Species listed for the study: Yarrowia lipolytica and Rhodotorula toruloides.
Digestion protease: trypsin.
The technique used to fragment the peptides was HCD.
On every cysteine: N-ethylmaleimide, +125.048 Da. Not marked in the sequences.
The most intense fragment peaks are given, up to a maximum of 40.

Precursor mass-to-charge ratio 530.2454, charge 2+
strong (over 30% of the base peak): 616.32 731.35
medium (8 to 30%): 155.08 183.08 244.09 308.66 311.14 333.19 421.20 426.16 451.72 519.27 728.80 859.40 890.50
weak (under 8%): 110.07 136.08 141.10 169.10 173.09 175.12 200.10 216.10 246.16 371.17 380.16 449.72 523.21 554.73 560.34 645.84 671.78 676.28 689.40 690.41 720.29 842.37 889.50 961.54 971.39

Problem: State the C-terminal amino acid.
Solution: It is arginine (R).

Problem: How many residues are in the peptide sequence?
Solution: It contains 9 residues.

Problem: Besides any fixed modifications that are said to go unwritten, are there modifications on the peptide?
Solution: No, nothing to report.

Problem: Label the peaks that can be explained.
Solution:
- 173.09: a2
- 175.12: y1
- 183.08: b2-H2O
- 200.10: internal AQ
- 216.10: internal QD-CO
- 244.09: internal QD
- 246.16: y2
- 308.66: y5^2+
- 311.14: b3-H2O
- 333.19: y3
- 371.17: internal PWS
- 421.20: y7-H2O^2+
- 426.16: b4-H2O
- 519.27: y4
- 523.21: b5-H2O
- 616.32: y5
- 731.35: y6
- 842.37: y7-NH3
- 859.40: y7

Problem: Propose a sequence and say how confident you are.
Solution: EAQDPWSAR
Confidence in the match: 0.99

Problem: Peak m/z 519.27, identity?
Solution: Peak at m/z 519.27, assigned y4: the last 4 residues (WSAR), charge 1+.